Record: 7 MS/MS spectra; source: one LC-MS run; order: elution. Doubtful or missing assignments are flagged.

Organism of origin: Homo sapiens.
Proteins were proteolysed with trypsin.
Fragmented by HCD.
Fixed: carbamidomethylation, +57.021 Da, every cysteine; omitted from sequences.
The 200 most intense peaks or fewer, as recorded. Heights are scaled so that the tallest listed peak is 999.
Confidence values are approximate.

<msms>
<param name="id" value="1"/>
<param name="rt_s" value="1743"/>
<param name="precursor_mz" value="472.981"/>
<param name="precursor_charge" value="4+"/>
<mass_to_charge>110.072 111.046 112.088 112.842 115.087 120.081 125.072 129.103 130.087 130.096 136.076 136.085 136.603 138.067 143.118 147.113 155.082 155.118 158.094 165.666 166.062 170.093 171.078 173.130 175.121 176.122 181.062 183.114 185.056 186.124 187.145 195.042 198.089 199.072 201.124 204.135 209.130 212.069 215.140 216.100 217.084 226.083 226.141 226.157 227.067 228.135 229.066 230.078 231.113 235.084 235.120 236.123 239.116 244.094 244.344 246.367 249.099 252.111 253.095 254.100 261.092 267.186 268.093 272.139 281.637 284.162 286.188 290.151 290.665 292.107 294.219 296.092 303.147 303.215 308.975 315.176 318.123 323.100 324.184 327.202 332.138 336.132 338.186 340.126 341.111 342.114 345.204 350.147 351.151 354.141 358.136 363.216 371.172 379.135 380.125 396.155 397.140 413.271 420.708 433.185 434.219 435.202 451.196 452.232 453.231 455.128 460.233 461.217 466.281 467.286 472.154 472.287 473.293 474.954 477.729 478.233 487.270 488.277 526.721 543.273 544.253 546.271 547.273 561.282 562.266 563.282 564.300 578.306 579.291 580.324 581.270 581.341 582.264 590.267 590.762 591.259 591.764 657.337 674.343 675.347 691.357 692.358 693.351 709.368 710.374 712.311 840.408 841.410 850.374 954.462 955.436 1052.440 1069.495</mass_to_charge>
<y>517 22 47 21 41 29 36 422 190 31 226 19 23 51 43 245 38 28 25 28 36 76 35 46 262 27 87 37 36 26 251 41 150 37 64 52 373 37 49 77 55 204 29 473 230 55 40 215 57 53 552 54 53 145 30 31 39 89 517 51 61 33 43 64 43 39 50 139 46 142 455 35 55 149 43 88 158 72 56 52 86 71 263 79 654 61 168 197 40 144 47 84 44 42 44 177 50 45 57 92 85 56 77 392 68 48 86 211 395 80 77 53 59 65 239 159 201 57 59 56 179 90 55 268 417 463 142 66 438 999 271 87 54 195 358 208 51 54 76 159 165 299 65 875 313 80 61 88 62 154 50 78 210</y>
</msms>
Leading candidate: KPHN(deam)TIQDNMENYRK
Certainty: 99%
Explained intensity: 58%
Fragment assignments: 580.324 y4; 709.368 y5; 235.120 internal-PH; 110.072 immonium H; 253.095 internal-HN(deam); 226.157 b2; 579.291 b5; 129.103 y1-H2O; 562.266 b5-NH3; 466.281 y3; 209.130 b2-NH3; 590.762 y9-NH3++; 710.374 y5 isotope; 561.282 b5-H2O; 187.145 internal-TI-CO; 147.113 y1; 477.729 y7++; 136.076 immonium Y; 230.078 internal-DN; 461.217 b4-NH3; 591.259 y9-NH3++ isotope; 350.147 internal-PHN(deam); 590.267 y9-H2O++; 130.087 y1-NH3; 345.204 b3-H2O; 691.357 y5-H2O; 478.233 y7++ isotope; 675.347 b6-NH3; 954.462 y7; 303.215 y2; 244.094 internal-QD; 354.141 internal-HN(deam)T; 290.151 b5++; 460.233 b4-H2O; 434.219 internal-NYR; 363.216 b3; 467.286 y3 isotope; 1052.440 y8-NH3; 451.196 internal-PHN(deam)T; 216.100 internal-QD-CO; 336.132 internal-HN(deam)T-H2O; 840.408 y6; 261.092 internal-ME; 420.708 y6++; 231.113 b4-NH3++; 217.084 internal-N(deam)T; 582.264 b10-NH3++; 236.123 internal-PH isotope; 591.764 y9-NH3++ 2nd isotope; 254.100 internal-HN(deam) isotope; 286.188 y2-NH3; 215.140 internal-TI; 358.136 internal-QDN; 112.088 immonium R-NH3; 290.665 y4++; 281.637 b5-NH3++; 351.151 internal-PHN(deam) isotope; 199.072 internal-N(deam)T-H2O

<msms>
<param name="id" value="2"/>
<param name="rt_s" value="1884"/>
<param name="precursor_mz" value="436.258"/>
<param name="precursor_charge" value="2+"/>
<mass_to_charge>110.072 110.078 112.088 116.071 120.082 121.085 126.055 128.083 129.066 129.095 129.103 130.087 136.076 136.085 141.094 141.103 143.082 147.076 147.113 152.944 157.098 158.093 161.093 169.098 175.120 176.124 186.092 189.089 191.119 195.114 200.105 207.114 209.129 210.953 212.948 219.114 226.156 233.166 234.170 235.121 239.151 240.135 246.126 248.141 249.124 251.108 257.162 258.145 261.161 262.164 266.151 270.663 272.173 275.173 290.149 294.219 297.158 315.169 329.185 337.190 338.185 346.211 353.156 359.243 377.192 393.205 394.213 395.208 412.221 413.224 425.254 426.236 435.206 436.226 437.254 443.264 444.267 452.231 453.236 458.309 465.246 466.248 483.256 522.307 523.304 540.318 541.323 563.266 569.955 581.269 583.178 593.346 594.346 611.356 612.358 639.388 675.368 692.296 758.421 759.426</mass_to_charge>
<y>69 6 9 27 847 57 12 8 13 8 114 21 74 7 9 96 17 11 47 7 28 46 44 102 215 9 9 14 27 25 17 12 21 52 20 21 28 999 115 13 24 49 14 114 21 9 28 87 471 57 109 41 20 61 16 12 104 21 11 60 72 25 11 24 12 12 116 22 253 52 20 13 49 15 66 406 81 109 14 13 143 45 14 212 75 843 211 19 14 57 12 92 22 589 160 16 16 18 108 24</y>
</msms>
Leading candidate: IFAPPAQK
Certainty: 99%
Explained intensity: 71%
Species: Homo sapiens
Fragment assignments: 233.166 a2; 120.082 immonium F; 540.318 y5; 611.356 y6; 261.161 b2; 443.264 y4; 541.323 y5 isotope; 612.358 y6 isotope; 394.213 internal-PPAQ; 234.170 a2 isotope; 129.103 y1-H2O; 266.151 internal-APP; 758.421 y7; 297.158 internal-PAQ; 169.098 internal-AP; 141.103 internal-AP-CO; 258.145 y2-NH3; 444.267 y4 isotope; 275.173 y2; 337.190 internal-APPA; 262.164 b2 isotope; 121.085 immonium F isotope; 413.224 internal-FAPP; 147.113 y1; 270.663 y5++; 257.162 y2-H2O; 191.119 internal-FA-CO; 346.211 y3; 195.114 internal-PP; 759.426 y7 isotope; 130.087 y1-NH3; 219.114 internal-FA; 425.254 y4-H2O; 200.105 internal-AQ; 426.236 y4-NH3; 329.185 y3-NH3

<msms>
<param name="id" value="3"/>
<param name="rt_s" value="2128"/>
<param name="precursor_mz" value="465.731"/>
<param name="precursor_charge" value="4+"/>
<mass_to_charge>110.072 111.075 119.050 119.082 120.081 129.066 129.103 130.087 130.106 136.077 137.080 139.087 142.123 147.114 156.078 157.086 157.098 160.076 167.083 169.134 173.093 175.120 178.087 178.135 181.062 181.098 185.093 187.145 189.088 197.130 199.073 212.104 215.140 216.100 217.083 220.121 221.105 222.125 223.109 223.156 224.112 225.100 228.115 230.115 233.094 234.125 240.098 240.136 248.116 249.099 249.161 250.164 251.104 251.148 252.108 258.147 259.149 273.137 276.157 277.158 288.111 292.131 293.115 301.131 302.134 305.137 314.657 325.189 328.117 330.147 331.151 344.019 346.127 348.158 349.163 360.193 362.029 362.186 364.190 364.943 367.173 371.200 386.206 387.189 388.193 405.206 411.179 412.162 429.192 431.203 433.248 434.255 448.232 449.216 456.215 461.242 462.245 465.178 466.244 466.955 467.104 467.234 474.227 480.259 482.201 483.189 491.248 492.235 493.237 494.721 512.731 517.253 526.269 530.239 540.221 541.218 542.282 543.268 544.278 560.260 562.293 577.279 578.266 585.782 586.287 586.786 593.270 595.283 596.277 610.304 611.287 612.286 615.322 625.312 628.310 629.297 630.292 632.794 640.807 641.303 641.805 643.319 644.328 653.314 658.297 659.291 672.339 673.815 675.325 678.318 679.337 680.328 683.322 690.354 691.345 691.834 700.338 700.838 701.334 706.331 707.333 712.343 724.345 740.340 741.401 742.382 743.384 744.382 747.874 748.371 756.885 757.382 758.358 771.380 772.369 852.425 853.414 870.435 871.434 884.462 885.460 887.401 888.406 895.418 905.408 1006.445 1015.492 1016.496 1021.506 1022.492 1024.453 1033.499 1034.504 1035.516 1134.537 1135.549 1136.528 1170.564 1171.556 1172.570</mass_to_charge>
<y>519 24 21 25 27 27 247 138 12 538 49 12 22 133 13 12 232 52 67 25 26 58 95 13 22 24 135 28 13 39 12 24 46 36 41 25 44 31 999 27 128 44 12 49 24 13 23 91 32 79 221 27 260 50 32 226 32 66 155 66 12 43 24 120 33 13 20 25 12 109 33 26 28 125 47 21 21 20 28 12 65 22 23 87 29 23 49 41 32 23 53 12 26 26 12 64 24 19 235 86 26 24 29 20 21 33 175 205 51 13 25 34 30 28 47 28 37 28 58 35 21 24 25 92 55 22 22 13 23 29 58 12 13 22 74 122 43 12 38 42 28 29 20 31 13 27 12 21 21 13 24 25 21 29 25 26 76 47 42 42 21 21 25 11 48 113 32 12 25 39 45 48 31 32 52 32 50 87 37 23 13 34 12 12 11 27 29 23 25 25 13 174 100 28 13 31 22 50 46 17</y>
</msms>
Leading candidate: PSYLTQHYQLHSQ(deam)EK
Certainty: 65%
Alternatives: PSYLTQHYQ(deam)LHSQEK (prob. 30%)
The fragments leave the site open.
Species: Homo sapiens
Fragment assignments (first sequence): 223.109 internal-SY-CO; 136.077 immonium Y; 110.072 immonium H; 251.104 internal-SY; 129.103 y1-H2O; 466.244 internal-QLHS; 157.098 a2; 258.147 y2-H2O; 249.161 internal-YL-CO; 492.235 y4; 1033.499 y8; 276.157 y2; 130.087 y1-NH3; 185.093 b2; 147.114 y1; 224.112 internal-SY-CO isotope; 348.158 b3; 629.297 y5; 301.131 internal-HY; 742.382 y6; 330.147 b3-H2O; 1034.504 y8 isotope; 585.782 y9++; 870.435 y7; 387.189 y3-H2O; 700.338 y11++; 167.083 b2-H2O; 277.158 internal-YL; 273.137 internal-HY-CO; 367.173 internal-TQH; 461.242 b4; 544.278 b5-H2O; 611.287 y5-H2O; 586.287 y9++ isotope; 433.248 a4; 493.237 y4 isotope; 853.414 y7-NH3; 1170.564 y9; 137.080 immonium Y isotope; 230.115 internal-TQ; 757.382 y12++ isotope; 349.163 internal-TQH-H2O; 700.838 y11++ isotope; 215.140 internal-LT; 756.885 y12++; 225.100 internal-HS; 292.131 internal-YQ; 641.303 y10-NH3++; 701.334 y11++ 2nd isotope; 217.083 internal-SQ(deam); 748.371 y12-NH3++; 197.130 internal-LT-H2O; 640.807 y10-H2O++; 871.434 y7 isotope; 517.253 y8++; 331.151 b3-H2O isotope; 302.134 internal-HY isotope; 483.189 internal-HSQ(deam)E; 429.192 internal-QHY; 852.425 y7-H2O; 743.384 y6 isotope; 252.108 internal-SY isotope; 259.149 y2-H2O isotope; 474.227 y4-H2O; 1015.492 y8-H2O; 388.193 y3-H2O isotope; 690.354 b6; 187.145 internal-LT-CO; 346.127 internal-SQ(deam)E; 641.805 y10-NH3++ isotope; 364.190 internal-SYL; 1035.516 y8 2nd isotope; 530.239 internal-TQHY; 250.164 internal-YL-CO isotope; 691.834 y11-NH3++; 747.874 y12-H2O++; 462.245 b4 isotope; 233.094 internal-SY-H2O; 577.279 y9-NH3++; 212.104 internal-TQ-H2O; 111.075 immonium H isotope; 1016.496 y8-H2O isotope; 405.206 y3; 586.786 y9++ 2nd isotope; 562.293 b5; 480.259 internal-LTQH; 189.088 internal-SQ(deam)-CO; 328.117 internal-SQ(deam)E-H2O; 199.073 internal-SQ(deam)-H2O; 672.339 b6-H2O; 612.286 y5-H2O isotope; 130.106 y1-H2O isotope; 744.382 y6 2nd isotope

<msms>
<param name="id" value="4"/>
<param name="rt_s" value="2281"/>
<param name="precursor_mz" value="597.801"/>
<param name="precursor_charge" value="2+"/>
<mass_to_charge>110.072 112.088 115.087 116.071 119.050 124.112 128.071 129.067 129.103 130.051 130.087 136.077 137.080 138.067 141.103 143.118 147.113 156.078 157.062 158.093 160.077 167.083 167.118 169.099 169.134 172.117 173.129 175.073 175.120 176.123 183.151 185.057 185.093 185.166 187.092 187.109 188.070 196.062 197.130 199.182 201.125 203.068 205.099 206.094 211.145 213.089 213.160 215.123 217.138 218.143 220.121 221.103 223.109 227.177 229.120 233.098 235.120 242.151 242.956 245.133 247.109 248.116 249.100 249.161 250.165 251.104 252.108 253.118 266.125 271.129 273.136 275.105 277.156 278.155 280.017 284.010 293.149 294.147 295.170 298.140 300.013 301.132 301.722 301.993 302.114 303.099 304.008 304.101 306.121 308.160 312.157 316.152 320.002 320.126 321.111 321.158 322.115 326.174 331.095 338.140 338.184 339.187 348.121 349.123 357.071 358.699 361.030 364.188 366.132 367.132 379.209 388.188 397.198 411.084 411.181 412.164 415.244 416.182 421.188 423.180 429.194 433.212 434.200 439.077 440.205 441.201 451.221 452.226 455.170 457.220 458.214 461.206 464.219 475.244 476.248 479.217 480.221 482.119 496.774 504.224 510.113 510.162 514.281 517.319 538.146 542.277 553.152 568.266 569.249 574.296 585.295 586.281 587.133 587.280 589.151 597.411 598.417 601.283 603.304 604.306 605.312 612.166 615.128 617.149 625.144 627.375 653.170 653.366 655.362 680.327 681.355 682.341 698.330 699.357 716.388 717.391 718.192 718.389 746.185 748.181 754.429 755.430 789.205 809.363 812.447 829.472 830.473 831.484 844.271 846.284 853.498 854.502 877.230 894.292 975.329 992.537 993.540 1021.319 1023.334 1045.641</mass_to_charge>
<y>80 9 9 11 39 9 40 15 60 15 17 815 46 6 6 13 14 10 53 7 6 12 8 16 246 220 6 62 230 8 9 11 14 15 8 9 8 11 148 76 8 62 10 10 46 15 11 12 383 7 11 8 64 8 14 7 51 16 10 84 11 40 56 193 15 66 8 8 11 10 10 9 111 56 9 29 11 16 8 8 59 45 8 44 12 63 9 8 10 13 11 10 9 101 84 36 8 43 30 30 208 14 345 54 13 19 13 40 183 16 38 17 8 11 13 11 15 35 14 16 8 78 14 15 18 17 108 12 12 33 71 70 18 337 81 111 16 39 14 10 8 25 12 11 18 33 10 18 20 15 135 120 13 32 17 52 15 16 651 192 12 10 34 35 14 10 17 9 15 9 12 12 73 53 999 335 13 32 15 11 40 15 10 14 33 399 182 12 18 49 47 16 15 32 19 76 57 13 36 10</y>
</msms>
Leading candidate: N(deam)SYLIQHYR
Certainty: 99%
Explained intensity: 65%
Species: Homo sapiens
Fragment assignments: 716.388 y5; 136.077 immonium Y; 603.304 y4; 829.472 y6; 348.121 b3-H2O; 475.244 y3; 717.391 y5 isotope; 175.120 y1; 338.184 y2; 249.161 internal-YL-CO; 604.306 y4 isotope; 366.132 b3; 830.473 y6 isotope; 585.295 y4-H2O; 586.281 y4-NH3; 479.217 b4; 277.156 internal-YL; 451.221 a4; 476.248 y3 isotope; 110.072 immonium H; 199.182 internal-LI-CO; 992.537 y7; 458.214 y3-NH3; 461.206 b4-H2O; 251.104 internal-SY; 223.109 internal-SY-CO; 175.073 a2; 203.068 b2; 993.540 y7 isotope; 349.123 b3-H2O isotope; 699.357 y5-NH3; 137.080 immonium Y isotope; 301.132 internal-HY; 364.188 internal-SYL; 379.209 internal-IQH; 321.158 y2-NH3; 812.447 y6-NH3; 542.277 internal-IQHY; 718.389 y5 2nd isotope; 587.280 y4-NH3 isotope; 338.140 a3; 358.699 y5++; 480.221 b4 isotope; 367.132 b3 isotope; 242.151 internal-IQ; 250.165 internal-YL-CO isotope; 574.296 b5-H2O; 415.244 y6++; 496.774 y7++; 339.187 y2 isotope; 605.312 y4 2nd isotope; 452.226 a4 isotope; 185.057 b2-H2O; 266.125 internal-QH; 273.136 internal-HY-CO; 112.088 immonium R-NH3; 252.108 internal-SY isotope; 227.177 internal-LI; 429.194 internal-QHY; 176.123 y1 isotope; 158.093 y1-NH3

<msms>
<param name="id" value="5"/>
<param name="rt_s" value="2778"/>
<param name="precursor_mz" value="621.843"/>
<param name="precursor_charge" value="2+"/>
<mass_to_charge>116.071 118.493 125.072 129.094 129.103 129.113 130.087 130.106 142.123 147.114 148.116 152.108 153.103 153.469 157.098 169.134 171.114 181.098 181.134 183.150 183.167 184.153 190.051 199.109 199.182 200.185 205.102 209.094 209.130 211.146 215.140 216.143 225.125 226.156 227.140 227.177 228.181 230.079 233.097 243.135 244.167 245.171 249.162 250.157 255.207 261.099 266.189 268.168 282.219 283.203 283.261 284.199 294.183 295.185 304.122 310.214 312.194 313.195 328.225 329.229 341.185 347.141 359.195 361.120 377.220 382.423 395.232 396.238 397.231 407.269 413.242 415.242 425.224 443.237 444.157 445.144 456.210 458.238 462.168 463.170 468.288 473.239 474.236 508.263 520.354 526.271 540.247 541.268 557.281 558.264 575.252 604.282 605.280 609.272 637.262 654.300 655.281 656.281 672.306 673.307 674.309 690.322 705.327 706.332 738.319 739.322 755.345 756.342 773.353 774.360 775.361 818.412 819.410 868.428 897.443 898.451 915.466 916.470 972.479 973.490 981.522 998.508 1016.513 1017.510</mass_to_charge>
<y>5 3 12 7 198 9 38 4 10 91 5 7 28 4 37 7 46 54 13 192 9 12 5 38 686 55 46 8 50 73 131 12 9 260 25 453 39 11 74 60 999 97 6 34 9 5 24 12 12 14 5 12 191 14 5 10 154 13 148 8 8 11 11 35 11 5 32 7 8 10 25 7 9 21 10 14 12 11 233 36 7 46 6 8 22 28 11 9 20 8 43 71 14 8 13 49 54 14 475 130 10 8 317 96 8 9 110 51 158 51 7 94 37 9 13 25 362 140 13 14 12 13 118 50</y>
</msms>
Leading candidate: LLTPITMNDPK
Certainty: 99%
Explained intensity: 84%
Species: Homo sapiens
Fragment assignments: 244.167 y2; 199.182 a2; 672.306 internal-PITMND; 227.177 b2; 915.466 y8; 705.327 y6; 226.156 y2-H2O; 462.168 internal-TMND; 129.103 y1-H2O; 183.150 internal-PI-CO; 294.183 internal-LTP-H2O; 312.194 internal-LTP; 328.225 b3; 916.470 y8 isotope; 215.140 internal-LT; 673.307 internal-PITMND isotope; 1016.513 y9; 245.171 y2 isotope; 706.332 y6 isotope; 818.412 y7; 147.114 y1; 233.097 internal-TM; 211.146 internal-PI; 604.282 y5; 200.185 a2 isotope; 181.098 internal-TP-H2O; 1017.510 y9 isotope; 205.102 internal-TM-CO; 171.114 internal-TP-CO; 473.239 y4; 228.181 b2 isotope; 130.087 y1-NH3; 199.109 internal-TP; 819.410 y7 isotope; 463.170 internal-TMND isotope; 361.120 internal-MND; 413.242 internal-TPIT; 227.140 y2-NH3; 520.354 b5-H2O; 443.237 internal-PITM; 557.281 internal-PITMN; 295.185 internal-LTP-H2O isotope; 605.280 y5 isotope; 998.508 y9-H2O; 313.195 internal-LTP isotope; 981.522 b9-H2O; 216.143 internal-LT isotope; 456.210 y4-NH3; 184.153 internal-PI-CO isotope; 359.195 y3; 230.079 internal-ND; 347.141 internal-TMN; 458.238 y8++; 310.214 b3-H2O; 674.309 internal-PITMND 2nd isotope; 407.269 b4-H2O; 329.229 b3 isotope; 341.185 y3-H2O; 148.116 y1 isotope; 130.106 y1-H2O isotope

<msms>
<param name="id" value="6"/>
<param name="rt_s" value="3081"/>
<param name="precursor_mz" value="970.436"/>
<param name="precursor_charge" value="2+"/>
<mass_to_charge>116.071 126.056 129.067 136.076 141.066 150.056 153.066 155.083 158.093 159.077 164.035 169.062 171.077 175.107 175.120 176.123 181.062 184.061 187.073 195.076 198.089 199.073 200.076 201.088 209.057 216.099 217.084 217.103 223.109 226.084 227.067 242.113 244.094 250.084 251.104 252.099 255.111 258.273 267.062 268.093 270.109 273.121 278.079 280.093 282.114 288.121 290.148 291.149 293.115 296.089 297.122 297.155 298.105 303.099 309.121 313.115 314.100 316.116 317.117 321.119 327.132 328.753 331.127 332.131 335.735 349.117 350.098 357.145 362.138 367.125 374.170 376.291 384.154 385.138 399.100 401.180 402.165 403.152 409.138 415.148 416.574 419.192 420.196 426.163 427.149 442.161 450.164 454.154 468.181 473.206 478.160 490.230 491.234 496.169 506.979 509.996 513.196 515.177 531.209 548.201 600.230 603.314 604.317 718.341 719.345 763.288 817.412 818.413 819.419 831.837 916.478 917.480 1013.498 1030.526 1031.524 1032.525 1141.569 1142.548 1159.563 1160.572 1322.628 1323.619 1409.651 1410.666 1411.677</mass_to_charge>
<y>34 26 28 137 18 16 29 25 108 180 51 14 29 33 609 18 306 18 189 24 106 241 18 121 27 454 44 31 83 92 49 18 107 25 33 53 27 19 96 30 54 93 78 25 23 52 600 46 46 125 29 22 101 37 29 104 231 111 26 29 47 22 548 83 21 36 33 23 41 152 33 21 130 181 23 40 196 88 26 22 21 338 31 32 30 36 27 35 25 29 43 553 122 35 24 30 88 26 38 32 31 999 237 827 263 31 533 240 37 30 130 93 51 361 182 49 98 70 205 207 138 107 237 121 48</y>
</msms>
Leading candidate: SQDAESYQ(deam)NVVDLAEDR
Certainty: 99%
Explained intensity: 81%
Fragment assignments: 603.314 y5; 718.341 y6; 175.120 y1; 290.148 y2; 490.230 y4; 331.127 b3; 817.412 y7; 216.099 b2; 1030.526 y9; 419.192 y3; 719.345 y6 isotope; 199.073 b2-NH3; 818.413 y7 isotope; 604.317 y5 isotope; 1409.651 y12; 314.100 b3-NH3; 1160.572 y10 isotope; 1159.563 y10; 402.165 b4; 187.073 internal-DA; 1031.524 y9 isotope; 385.138 b4-NH3; 159.077 internal-DA-CO; 1322.628 y11; 136.076 immonium Y; 384.154 b4-H2O; 916.478 y8; 491.234 y4 isotope; 1410.666 y12 isotope; 201.088 internal-AE; 316.116 internal-DAE; 158.093 y1-NH3; 244.094 internal-QD; 198.089 b2-H2O; 313.115 b3-H2O; 298.105 internal-DAE-H2O; 917.480 y8 isotope; 273.121 y2-NH3; 513.196 b5-H2O; 332.131 b3 isotope; 223.109 internal-SY-CO; 1142.548 y10-NH3; 270.109 internal-AES-H2O; 288.121 internal-AES; 1013.498 y9-NH3; 1032.525 y9 2nd isotope; 1411.677 y12 2nd isotope; 291.149 y2 isotope; 293.115 internal-YQ(deam); 217.084 internal-ES; 401.180 y3-H2O; 531.209 b5; 819.419 y7 2nd isotope; 251.104 internal-SY; 374.170 a4; 420.196 y3 isotope; 217.103 b2 isotope; 763.288 b7-H2O; 600.230 b6-H2O; 473.206 y4-NH3; 317.117 internal-DAE isotope; 176.123 y1 isotope; 200.076 b2-NH3 isotope

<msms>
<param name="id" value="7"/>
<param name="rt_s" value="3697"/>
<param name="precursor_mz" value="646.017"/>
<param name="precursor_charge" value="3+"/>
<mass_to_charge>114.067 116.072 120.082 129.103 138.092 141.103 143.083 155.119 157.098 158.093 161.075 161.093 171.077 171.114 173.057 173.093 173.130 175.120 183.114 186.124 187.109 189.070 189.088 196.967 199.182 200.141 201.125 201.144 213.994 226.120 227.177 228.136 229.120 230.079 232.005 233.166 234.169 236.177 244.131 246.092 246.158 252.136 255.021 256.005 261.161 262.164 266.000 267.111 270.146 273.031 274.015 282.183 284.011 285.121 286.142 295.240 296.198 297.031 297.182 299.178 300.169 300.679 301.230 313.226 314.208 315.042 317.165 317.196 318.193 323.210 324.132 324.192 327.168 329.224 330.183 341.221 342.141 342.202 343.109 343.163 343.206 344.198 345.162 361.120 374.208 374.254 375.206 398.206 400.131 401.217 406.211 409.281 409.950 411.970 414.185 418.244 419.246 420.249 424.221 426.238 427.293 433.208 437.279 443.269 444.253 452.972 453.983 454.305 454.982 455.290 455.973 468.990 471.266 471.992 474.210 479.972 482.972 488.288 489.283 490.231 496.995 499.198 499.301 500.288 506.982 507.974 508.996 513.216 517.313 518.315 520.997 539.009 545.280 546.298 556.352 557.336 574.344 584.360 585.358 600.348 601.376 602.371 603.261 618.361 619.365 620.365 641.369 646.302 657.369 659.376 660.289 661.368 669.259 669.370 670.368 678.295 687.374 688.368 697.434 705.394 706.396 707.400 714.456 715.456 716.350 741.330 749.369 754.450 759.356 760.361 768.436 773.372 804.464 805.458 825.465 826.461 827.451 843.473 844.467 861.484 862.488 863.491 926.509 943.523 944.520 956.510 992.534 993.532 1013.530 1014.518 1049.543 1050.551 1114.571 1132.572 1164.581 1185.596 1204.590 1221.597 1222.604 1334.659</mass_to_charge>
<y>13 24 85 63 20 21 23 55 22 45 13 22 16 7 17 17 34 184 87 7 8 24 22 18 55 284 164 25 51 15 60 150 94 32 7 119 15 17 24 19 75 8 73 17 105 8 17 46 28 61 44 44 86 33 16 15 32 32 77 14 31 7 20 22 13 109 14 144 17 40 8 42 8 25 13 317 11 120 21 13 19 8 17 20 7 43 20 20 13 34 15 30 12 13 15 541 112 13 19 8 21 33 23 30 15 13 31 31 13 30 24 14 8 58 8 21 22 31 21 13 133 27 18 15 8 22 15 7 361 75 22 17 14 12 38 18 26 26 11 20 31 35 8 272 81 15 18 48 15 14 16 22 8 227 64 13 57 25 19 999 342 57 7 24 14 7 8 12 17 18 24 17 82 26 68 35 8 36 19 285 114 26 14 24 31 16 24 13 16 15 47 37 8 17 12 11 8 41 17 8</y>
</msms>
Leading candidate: NLIIFLGDGMGVSTVTAAR isolated at M+1
Certainty: 85%
Explained intensity: 67%
Fragment assignments: 705.394 y7; 418.244 y4; 517.313 y5; 706.396 y7 isotope; 341.221 b3; 861.484 y9; 200.141 a2; 618.361 y6; 175.120 y1; 201.125 internal-TV; 228.136 b2; 317.196 y3; 233.166 internal-IF-CO; 862.488 y9 isotope; 419.246 y4 isotope; 261.161 internal-IF; 183.114 internal-TV-H2O; 120.082 immonium F; 804.464 y8; 619.365 y6 isotope; 246.158 y2; 518.315 y5 isotope; 129.103 internal-GV-CO; 227.177 internal-LI; 707.400 y7 2nd isotope; 199.182 internal-LI-CO; 1049.543 y11; 158.093 y1-NH3; 324.192 b3-NH3; 1221.597 y13; 323.210 b3-H2O; 1050.551 y11 isotope; 843.473 y9-H2O; 401.217 y4-NH3; 173.130 internal-TV-CO; 433.208 internal-FLGD; 230.079 internal-GDG; 944.520 b9 isotope; 300.169 y3-NH3; 454.305 b4; 601.376 b5; 863.491 y9 2nd isotope; 688.368 y7-NH3; 201.144 a2 isotope; 189.070 internal-GM; 992.534 y10; 943.523 b9; 244.131 internal-GVS; 715.456 b6 isotope; 437.279 b4-NH3; 143.083 internal-AA; 157.098 internal-GV; 313.226 a3; 161.093 internal-ST-CO; 189.088 internal-ST; 361.120 internal-GDGM; 600.348 y6-H2O; 697.434 b6-NH3; 246.092 internal-GMG; 499.301 y5-H2O; 1222.604 y13 isotope; 173.093 internal-TA; 345.162 internal-GMGV; 173.057 internal-GD; 286.142 internal-LGD; 171.077 internal-ST-H2O; 500.288 y5-NH3; 226.120 internal-GVS-H2O; 234.169 internal-IF-CO isotope; 620.365 y6 2nd isotope; 926.509 b9-NH3; 161.075 internal-GM-CO; 993.532 y10 isotope; 420.249 y4 2nd isotope; 343.163 internal-LGDG; 1164.581 y12; 754.450 b7-NH3; 187.109 internal-VS; 262.164 internal-IF isotope; 344.198 y7-H2O++; 1114.571 b11-NH3; 171.114 internal-LG; 300.679 y6-H2O++; 714.456 b6